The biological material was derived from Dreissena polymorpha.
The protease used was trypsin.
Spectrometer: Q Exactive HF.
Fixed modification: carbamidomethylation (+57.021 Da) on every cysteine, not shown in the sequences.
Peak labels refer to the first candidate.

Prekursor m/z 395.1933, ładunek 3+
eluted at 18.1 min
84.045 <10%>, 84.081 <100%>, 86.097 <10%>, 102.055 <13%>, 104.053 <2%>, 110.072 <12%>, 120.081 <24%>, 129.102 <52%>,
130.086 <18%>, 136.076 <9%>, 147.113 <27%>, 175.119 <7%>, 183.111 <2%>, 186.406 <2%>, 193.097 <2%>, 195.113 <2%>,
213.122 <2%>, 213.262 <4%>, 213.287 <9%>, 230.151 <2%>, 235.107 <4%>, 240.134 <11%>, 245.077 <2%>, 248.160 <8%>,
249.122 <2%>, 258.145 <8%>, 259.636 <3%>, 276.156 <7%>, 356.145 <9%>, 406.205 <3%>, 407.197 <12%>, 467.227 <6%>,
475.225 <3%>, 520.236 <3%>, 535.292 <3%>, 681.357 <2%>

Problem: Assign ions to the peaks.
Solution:
147.113  y1
276.156  y2
407.197  y3
535.292  y4
406.205  y6²⁺
258.145  b2
520.236  b4
129.102  y1-H2O
130.086  y1-NH3
259.636  y4-NH3²⁺
240.134  b2-H2O
356.145  b3-NH3
230.151  a2
84.045  immonium E-H2O
84.081  immonium K-NH3
102.055  immonium E
104.053  immonium M
120.081  immonium F

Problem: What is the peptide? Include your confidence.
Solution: KEDFEKMEK
Estimated probability: 99%